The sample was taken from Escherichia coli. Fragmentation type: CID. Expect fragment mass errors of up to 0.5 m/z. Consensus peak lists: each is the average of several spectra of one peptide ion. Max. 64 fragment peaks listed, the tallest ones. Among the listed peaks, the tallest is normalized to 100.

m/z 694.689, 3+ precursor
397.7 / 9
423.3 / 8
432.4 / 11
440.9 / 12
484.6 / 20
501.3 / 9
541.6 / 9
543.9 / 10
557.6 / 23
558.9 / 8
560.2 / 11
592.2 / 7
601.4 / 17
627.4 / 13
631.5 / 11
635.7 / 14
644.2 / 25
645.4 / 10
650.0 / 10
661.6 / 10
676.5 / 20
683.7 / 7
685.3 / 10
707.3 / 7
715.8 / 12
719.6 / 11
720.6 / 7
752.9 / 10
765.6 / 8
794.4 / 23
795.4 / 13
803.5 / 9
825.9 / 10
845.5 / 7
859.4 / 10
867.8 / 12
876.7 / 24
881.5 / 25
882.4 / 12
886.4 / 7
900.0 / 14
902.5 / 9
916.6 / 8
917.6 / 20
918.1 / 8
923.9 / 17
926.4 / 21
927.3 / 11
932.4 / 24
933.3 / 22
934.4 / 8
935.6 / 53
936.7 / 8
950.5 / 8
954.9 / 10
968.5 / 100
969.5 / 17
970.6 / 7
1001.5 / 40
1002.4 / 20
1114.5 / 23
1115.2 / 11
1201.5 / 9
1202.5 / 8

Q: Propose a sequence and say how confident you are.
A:
1) VIAFNVNQDISSSM[Oxidation]QTLAK (confidence 99%)

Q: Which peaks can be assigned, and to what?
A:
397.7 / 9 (y7^2)
423.3 / 8 (none)
432.4 / 11 (none)
440.9 / 12 (none)
484.6 / 20 (none)
501.3 / 9 (b9^2)
541.6 / 9 (y10^2)
543.9 / 10 (none)
557.6 / 23 (none)
558.9 / 8 (none)
560.2 / 11 (y5)
592.2 / 7 (b11-H2O^2)
601.4 / 17 (b11^2)
627.4 / 13 (none)
631.5 / 11 (none)
635.7 / 14 (none)
644.2 / 25 (none)
645.4 / 10 (none)
650.0 / 10 (none)
661.6 / 10 (none)
676.5 / 20 (none)
683.7 / 7 (none)
685.3 / 10 (none)
707.3 / 7 (y6)
715.8 / 12 (none)
719.6 / 11 (none)
720.6 / 7 (none)
752.9 / 10 (b14-H2O^2)
765.6 / 8 (none)
794.4 / 23 (y7)
795.4 / 13 (y7 iso1)
803.5 / 9 (none)
825.9 / 10 (b15^2)
845.5 / 7 (none)
859.4 / 10 (none)
867.8 / 12 (none)
876.7 / 24 (b16^2)
881.5 / 25 (y8)
882.4 / 12 (y8 iso1)
886.4 / 7 (b8)
900.0 / 14 (y16^2)
902.5 / 9 (none)
916.6 / 8 (none)
917.6 / 20 (none)
918.1 / 8 (none)
923.9 / 17 (b17-H2O^2)
926.4 / 21 (none)
927.3 / 11 (none)
932.4 / 24 (none)
933.3 / 22 (none)
934.4 / 8 (none)
935.6 / 53 (y17^2)
936.7 / 8 (none)
950.5 / 8 (none)
954.9 / 10 (none)
968.5 / 100 (y9 or b18^2)
969.5 / 17 (none)
970.6 / 7 (none)
1001.5 / 40 (b9)
1002.4 / 20 (b9 iso1)
1114.5 / 23 (b10)
1115.2 / 11 (none)
1201.5 / 9 (none)
1202.5 / 8 (none)

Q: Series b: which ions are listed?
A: b8, b9, b10, b11, b15 and b16.

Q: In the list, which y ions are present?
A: y5, y6, y7, y8, y10, y16 and y17.